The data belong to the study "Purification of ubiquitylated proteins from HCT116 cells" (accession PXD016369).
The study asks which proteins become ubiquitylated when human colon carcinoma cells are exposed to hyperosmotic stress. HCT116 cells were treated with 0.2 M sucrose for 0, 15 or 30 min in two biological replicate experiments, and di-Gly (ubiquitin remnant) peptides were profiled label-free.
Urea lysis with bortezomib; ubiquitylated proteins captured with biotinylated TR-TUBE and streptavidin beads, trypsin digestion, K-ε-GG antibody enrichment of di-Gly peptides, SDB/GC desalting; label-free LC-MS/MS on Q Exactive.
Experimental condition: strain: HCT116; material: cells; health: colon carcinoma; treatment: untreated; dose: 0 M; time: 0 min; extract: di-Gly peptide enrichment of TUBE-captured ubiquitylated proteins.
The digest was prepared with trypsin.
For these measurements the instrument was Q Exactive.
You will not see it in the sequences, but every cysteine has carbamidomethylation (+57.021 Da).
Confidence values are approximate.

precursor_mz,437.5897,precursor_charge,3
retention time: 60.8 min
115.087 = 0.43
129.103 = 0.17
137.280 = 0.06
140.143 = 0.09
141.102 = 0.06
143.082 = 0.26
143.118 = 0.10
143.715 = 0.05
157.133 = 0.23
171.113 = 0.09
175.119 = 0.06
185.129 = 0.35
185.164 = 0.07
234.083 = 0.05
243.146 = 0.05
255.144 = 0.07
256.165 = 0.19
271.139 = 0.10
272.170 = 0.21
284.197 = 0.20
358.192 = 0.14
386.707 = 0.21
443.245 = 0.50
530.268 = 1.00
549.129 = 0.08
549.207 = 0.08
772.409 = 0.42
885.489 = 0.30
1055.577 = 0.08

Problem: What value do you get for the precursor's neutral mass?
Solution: The m/z less the proton mass (1.00728), all multiplied by 3, is 1309.747 Da.

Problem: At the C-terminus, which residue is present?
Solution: R (arginine).

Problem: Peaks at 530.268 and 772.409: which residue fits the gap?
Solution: That is a gap of 242.141, so it matches lysine (K) with a diglycine remnant of ubiquitin (residue mass 242.138).

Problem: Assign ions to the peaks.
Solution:
175.119,y1
272.170,y2
530.268,y5
772.409,y6
386.707,y6 2+
885.489,y7
143.082,b2
256.165,b3
255.144,y2-NH3
115.087,a2
143.118,int AV-CO
157.133,int AL-CO
171.113,int AV
185.129,int AL
284.197,int LAV

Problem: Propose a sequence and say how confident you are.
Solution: {"AALAVLK[GG]SGNPR": "near certain"}

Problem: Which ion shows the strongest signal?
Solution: The ion y5 accounts for m/z 530.268: the last 5 residues (SGNPR), charge 1+.

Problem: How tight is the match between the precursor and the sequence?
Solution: The theoretical value, m/z 437.5895, yields a relative error of +0.5 ppm.

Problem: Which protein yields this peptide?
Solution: Cyclin-A2 (CCNA2, P20248), residues 48 to 59.

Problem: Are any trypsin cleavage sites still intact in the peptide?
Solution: There are none.